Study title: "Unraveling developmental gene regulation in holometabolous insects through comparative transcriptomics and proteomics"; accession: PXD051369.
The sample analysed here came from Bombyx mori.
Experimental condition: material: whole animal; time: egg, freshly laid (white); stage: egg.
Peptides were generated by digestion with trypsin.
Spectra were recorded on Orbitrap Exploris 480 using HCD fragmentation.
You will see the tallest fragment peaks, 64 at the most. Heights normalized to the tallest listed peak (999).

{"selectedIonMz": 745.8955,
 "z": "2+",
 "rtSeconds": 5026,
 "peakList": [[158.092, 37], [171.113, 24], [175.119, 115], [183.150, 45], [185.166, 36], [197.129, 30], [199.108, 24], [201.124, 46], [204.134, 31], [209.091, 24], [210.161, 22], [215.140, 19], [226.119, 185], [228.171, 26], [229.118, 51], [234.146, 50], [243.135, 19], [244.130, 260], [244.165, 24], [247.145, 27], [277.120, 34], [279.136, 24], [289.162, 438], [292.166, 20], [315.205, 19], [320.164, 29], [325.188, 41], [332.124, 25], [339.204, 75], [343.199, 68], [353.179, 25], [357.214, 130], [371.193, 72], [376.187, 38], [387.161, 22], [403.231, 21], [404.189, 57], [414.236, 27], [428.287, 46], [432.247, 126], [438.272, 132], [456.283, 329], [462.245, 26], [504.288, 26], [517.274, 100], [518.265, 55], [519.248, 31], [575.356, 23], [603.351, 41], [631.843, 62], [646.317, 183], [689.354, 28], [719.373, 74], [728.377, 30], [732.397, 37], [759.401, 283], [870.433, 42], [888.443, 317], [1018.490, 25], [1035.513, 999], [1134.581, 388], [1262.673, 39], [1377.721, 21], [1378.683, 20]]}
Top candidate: IDKVFEIEIDGGR - 0.99
Modified residues: none
Theoretical neutral mass: 1489.7777 Da
Error: -0.8 ppm
Share of listed intensity explained: 81%
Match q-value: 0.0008
Precursor neutral mass: 1489.776 Da
Cleavage: one end was not made by the enzyme
Residues the ladder does not order: none
Annotated peaks: 158.092 [y1-NH3], 175.119 [y1], 201.124 [a2], 215.140 [internal-EI-CO], 228.171 [internal-KV], 229.118 [b2], 243.135 [internal-EI], 244.130 [internal-DK], 247.145 [internal-VF], 277.120 [internal-FE], 289.162 [y3], 339.204 [b3-H2O], 343.199 [internal-DKV], 357.214 [b3], 376.187 [internal-VFE], 387.161 [y4-NH3], 404.189 [y4], 414.236 [b7-H2O²⁺], 428.287 [a4], 438.272 [b4-H2O], 456.283 [b4], 517.274 [y5], 518.265 [y9²⁺], 519.248 [internal-FEIE], 575.356 [a5], 603.351 [b5], 631.843 [y11²⁺], 646.317 [y6], 689.354 [y12²⁺], 732.397 [b6], 759.401 [y7], 870.433 [y8-H2O], 888.443 [y8], 1018.490 [y9-NH3], 1035.513 [y9], 1134.581 [y10], 1262.673 [y11]